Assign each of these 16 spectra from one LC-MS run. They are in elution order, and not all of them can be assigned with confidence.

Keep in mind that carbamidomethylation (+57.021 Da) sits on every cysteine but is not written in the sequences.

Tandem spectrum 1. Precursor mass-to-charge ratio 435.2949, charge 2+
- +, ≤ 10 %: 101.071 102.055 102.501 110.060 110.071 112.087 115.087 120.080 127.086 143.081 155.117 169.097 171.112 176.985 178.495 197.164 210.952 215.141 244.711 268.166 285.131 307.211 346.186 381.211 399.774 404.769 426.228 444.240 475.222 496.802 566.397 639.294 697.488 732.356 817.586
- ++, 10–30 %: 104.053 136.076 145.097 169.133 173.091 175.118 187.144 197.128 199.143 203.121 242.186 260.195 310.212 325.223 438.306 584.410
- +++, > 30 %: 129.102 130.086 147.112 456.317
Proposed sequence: ATIKPVLK [firm, 98%]
PTMs: none; Elemental formula: C41H76N10O10; Measured neutral mass: 868.575 Da
Assignments:
m/z 129.102: y1-H2O
m/z 130.086: y1-NH3
m/z 145.097: a2
m/z 147.112: y1
m/z 173.091: b2
m/z 242.186: y2-H2O
m/z 260.195: y2
m/z 268.166: b3-H2O
m/z 310.212: internal PVL
m/z 325.223: internal KPV
m/z 399.774: y7(2+)
m/z 438.306: y4-H2O
m/z 456.317: y4
m/z 584.410: y5
m/z 697.488: y6

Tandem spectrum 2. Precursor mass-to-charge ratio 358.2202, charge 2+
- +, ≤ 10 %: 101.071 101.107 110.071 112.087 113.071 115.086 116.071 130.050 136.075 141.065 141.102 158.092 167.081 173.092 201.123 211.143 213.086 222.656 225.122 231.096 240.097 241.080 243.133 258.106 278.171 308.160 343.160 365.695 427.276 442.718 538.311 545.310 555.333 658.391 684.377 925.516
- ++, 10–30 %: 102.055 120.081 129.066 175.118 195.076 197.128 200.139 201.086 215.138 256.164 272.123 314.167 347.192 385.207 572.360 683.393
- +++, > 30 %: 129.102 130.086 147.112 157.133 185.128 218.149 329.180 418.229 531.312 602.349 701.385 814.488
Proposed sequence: IALAEAK [firm, 98%]
PTMs: none; Elemental formula: C32H58N8O10; Measured neutral mass: 714.426 Da
Assignments:
m/z 101.107: imm K
m/z 102.055: imm E
m/z 129.102: y1-H2O
m/z 130.086: y1-NH3
m/z 147.112: y1
m/z 157.133: a2
m/z 173.092: internal AE-CO
m/z 185.128: b2
m/z 200.139: y2-H2O
m/z 201.086: internal AE
m/z 201.123: y2-NH3
m/z 218.149: y2
m/z 256.164: internal ALA
m/z 272.123: internal AEA
m/z 314.167: internal LAE
m/z 329.180: y3-H2O
m/z 347.192: y3
m/z 385.207: internal ALAE
m/z 418.229: y4
m/z 531.312: y5
m/z 602.349: y6

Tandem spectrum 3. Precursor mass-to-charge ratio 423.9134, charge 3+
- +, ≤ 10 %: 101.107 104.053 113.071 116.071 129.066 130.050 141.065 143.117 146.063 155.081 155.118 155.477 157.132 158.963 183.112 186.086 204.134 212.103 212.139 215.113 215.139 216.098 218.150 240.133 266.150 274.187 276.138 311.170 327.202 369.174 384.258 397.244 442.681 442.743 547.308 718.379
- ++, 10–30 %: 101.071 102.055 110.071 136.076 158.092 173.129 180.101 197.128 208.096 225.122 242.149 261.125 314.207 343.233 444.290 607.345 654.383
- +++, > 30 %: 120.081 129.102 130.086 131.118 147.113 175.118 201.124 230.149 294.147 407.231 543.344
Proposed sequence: none found
Measured neutral mass: 1268.718 Da

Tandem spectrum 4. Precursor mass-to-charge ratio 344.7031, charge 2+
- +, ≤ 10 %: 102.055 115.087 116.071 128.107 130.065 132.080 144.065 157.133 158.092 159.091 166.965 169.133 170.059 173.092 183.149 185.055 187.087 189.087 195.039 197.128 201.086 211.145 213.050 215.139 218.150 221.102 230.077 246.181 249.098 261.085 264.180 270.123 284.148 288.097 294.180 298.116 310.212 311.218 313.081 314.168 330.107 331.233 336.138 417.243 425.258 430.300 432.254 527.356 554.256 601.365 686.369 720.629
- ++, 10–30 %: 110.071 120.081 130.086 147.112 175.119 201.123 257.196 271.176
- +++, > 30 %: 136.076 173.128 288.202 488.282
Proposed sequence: not identified
Measured neutral mass: 687.392 Da

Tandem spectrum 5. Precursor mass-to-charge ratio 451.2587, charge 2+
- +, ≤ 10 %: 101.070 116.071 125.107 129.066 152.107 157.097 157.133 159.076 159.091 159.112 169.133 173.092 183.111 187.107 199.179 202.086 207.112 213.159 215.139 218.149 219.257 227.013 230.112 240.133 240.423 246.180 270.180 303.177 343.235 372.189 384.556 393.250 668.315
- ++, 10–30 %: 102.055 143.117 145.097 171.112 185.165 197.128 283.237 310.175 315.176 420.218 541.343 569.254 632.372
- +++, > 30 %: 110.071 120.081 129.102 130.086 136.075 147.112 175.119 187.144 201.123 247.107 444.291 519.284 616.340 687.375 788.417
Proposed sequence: LTAGDGVLR [good, 90%]
PTMs: none; Elemental formula: C38H68N12O13; Measured neutral mass: 900.503 Da
Assignments:
m/z 175.119: y1
m/z 187.144: a2
m/z 197.128: b2-H2O
m/z 215.139: b2
m/z 230.112: internal TAG
m/z 444.291: y4
m/z 616.340: y6
m/z 687.375: y7
m/z 788.417: y8
Probable co-eluting peptide: VAVLVSTGR, 2+, precursor 451.28. Ions: b2 171.112, b3 270.180, y4 420.218, y5 519.284, y6 632.372

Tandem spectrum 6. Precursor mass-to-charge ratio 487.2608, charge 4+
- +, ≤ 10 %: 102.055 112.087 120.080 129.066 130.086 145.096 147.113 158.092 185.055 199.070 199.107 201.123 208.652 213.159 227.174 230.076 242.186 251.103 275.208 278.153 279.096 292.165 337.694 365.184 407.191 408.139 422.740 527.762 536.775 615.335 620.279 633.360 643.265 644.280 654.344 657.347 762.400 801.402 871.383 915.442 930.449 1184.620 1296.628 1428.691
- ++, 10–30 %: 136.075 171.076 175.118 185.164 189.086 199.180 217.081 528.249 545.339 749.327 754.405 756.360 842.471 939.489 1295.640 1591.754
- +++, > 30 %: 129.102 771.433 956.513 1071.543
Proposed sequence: KLLYGNFAQGTAM(+15.99)M(+15.99)IKK [speculative, 30%]; alternatively anything else [fair, 70%]
Measured neutral mass: 1945.014 Da
Assignments:
m/z 120.080: imm F
m/z 129.102: y1-H2O
m/z 130.086: y1-NH3
m/z 136.075: imm Y
m/z 147.113: y1
m/z 242.186: b2
m/z 275.208: y2
m/z 1428.691: y13
m/z 1591.754: y14
Probable co-eluting peptide: TDIDYSMK, 2+, precursor 486.72. Ions: b2 217.081, y2 278.153, y3 365.184, y4 528.249, y6 756.360, y7 871.383

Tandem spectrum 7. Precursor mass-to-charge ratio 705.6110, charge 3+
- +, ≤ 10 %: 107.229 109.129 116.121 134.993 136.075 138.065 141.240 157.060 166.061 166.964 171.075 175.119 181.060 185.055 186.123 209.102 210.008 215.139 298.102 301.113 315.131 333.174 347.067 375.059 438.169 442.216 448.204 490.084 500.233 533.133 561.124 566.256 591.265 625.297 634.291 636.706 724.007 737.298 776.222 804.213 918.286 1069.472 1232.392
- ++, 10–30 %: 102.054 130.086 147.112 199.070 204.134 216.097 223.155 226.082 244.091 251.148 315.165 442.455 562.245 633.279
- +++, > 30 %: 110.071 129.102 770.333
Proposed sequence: unidentified
Measured neutral mass: 2113.811 Da

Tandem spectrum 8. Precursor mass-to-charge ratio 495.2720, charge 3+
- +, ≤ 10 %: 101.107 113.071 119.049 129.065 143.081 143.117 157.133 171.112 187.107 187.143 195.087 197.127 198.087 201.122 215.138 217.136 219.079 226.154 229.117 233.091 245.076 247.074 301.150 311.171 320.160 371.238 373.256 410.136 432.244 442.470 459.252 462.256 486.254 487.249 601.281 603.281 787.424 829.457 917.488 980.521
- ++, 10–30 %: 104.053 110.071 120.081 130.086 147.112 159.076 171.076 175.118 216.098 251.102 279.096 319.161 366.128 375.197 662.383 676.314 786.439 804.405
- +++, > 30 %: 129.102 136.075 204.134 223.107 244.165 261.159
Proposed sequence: IGYGLGHGQLDVVR [tentative, 60%]; alternatively anything else [tentative, 40%]
Measured neutral mass: 1482.794 Da
Assignments:
m/z 110.071: imm H
m/z 136.075: imm Y
m/z 143.117: a2
m/z 171.112: b2
m/z 175.118: y1
m/z 373.256: y3
m/z 462.256: y8(2+)
m/z 786.439: y7
m/z 980.521: y9

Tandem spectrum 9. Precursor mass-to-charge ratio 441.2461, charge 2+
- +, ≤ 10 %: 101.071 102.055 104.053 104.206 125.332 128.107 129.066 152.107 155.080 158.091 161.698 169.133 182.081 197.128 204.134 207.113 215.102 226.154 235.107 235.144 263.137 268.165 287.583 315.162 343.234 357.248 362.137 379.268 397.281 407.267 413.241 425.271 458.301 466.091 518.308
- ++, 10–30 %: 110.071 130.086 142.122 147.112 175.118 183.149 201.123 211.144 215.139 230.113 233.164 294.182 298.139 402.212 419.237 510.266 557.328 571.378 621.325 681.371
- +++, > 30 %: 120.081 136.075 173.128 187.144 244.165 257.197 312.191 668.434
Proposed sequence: TVYVPFR [tentative, 60%]; alternatively anything else [tentative, 40%]
Measured neutral mass: 880.478 Da
Assignments:
m/z 120.081: imm F
m/z 136.075: imm Y
m/z 158.091: y1-NH3
m/z 173.128: a2
m/z 175.118: y1
m/z 201.123: b2
m/z 402.212: y3-NH3
m/z 419.237: y3
m/z 518.308: y4
m/z 681.371: y5

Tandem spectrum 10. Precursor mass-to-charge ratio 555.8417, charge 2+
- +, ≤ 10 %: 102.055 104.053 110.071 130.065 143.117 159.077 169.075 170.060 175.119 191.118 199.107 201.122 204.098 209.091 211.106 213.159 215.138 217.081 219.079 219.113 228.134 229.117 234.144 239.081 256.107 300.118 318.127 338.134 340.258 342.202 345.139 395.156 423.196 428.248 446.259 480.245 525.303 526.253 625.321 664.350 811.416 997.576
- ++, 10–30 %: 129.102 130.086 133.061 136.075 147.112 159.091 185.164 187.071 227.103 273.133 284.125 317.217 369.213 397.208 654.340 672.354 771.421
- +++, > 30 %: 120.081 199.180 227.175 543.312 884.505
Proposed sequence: ILLKHPYAR [speculative, 30%]; alternatively anything else [fair, 70%]
Measured neutral mass: 1109.669 Da
Assignments:
m/z 110.071: imm H
m/z 136.075: imm Y
m/z 175.119: y1
m/z 199.180: a2
m/z 227.175: b2
m/z 340.258: b3
m/z 771.421: y6
m/z 884.505: y7

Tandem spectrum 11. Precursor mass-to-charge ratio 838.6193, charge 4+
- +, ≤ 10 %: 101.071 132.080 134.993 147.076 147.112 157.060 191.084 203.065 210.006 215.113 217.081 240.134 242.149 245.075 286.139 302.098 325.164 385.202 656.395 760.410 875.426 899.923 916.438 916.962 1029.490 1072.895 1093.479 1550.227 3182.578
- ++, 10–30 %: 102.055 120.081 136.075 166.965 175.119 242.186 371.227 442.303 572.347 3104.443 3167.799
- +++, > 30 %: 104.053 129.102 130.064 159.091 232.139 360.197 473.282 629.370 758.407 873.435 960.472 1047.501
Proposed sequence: unidentified
Measured neutral mass: 3350.448 Da

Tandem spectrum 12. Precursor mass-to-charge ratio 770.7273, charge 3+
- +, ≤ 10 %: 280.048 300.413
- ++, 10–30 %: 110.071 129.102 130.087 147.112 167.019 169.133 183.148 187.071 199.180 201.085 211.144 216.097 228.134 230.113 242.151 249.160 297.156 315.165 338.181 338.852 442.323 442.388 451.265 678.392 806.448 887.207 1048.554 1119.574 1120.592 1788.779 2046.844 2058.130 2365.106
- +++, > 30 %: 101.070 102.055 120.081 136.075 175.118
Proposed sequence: VSQIYLDAETAANQQQVLYR [good, 90%]
PTMs: none; Elemental formula: C101H160N28O34; Measured neutral mass: 2309.160 Da
Assignments:
m/z 101.070: imm Q
m/z 102.055: imm E
m/z 136.075: imm Y
m/z 175.118: y1
m/z 297.156: b3-H2O
m/z 315.165: b3
m/z 338.181: y2
m/z 451.265: y3
m/z 678.392: y5
m/z 806.448: y6
m/z 1048.554: y8

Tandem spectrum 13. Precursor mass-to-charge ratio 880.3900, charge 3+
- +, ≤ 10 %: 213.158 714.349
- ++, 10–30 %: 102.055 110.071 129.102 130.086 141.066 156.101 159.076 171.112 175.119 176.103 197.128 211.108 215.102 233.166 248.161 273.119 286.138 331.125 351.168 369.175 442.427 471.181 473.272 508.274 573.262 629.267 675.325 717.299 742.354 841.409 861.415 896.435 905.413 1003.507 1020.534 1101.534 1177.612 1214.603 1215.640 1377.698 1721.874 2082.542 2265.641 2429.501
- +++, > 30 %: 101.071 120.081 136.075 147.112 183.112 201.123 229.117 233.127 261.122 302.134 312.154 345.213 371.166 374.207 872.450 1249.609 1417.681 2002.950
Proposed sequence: no reliable match
Measured neutral mass: 2638.148 Da

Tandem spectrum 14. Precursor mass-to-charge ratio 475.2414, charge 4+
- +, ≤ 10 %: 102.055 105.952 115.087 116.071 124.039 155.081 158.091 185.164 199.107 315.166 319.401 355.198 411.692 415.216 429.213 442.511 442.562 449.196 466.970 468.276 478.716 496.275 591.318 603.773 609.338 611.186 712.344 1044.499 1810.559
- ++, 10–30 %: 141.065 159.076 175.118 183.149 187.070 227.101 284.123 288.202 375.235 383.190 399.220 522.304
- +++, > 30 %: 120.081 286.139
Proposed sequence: none found
Measured neutral mass: 1896.936 Da

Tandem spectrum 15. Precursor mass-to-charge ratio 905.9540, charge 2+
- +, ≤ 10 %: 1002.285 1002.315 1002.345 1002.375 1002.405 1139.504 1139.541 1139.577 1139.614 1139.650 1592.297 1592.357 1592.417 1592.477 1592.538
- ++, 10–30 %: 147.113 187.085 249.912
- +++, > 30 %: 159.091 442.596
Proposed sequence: unknown
Measured neutral mass: 1809.893 Da

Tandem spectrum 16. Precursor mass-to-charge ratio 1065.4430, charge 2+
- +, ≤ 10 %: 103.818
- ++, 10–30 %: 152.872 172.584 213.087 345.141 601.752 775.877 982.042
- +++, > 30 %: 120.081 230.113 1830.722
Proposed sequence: no peptide assigned
Measured neutral mass: 2128.871 Da

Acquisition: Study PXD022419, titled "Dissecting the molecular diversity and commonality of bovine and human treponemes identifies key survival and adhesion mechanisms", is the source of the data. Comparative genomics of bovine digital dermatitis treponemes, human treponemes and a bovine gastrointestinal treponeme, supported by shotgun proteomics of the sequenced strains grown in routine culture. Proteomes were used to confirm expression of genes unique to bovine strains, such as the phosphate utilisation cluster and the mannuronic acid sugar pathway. Recorded for this sample: material: cell pellet. Digestion enzyme: trypsin. MS instrument: Q Exactive.